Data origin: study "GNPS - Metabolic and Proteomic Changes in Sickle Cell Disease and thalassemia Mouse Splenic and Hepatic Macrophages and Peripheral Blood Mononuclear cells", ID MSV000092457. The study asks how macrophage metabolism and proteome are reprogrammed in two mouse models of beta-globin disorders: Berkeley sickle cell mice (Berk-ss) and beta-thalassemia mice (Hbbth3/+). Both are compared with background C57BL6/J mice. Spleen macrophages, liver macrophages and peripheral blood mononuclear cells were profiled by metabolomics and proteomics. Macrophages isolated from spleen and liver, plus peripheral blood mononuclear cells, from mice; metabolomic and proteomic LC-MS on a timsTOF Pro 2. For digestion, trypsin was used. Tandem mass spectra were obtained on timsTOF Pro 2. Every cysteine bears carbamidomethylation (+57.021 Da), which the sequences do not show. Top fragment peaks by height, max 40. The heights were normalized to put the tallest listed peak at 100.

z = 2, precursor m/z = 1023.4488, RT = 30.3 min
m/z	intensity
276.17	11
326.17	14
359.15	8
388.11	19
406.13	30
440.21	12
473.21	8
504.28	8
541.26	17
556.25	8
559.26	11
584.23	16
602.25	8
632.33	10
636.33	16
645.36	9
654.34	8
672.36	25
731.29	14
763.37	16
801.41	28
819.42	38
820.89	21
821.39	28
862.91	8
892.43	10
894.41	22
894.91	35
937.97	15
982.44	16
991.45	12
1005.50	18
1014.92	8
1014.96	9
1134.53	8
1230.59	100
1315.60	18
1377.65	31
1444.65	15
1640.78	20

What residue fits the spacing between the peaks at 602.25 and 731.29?
Observed 129.04, residue mass 129.04, matched to glutamate (E).

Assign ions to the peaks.
* 276.17 = y2 +TR
* 504.28 = y4 +DI
* 632.33 = y5 +Q
* 763.37 = y6 +M
* 892.43 = y7 +E
* 1005.50 = y8 +L
* 1315.60 = y10 +YM(+15.99)
* 1444.65 = y11 +E
* 1640.78 = y13 +PV
* 820.89 = y13++
* 894.41 = y14++ +M(+15.99)
* 406.13 = b3 +EEM(+15.99)
* 602.25 = b5 +PV
* 731.29 = b6 +E
* 1134.53 = y9-H2O
* 388.11 = b3-H2O
* 584.23 = b5-H2O
* 991.45 = parent-CH4SO++
* 1014.92 = parent-NH3++
* 326.17 = int PVE
* 473.21 = int EM(+15.99)PV
* 821.39 = y13++ isotope
* 894.91 = y14++ isotope

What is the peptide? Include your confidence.
EEM(+15.99)PVEYM(+15.99)LEMQDITR
Assignment confidence: 99%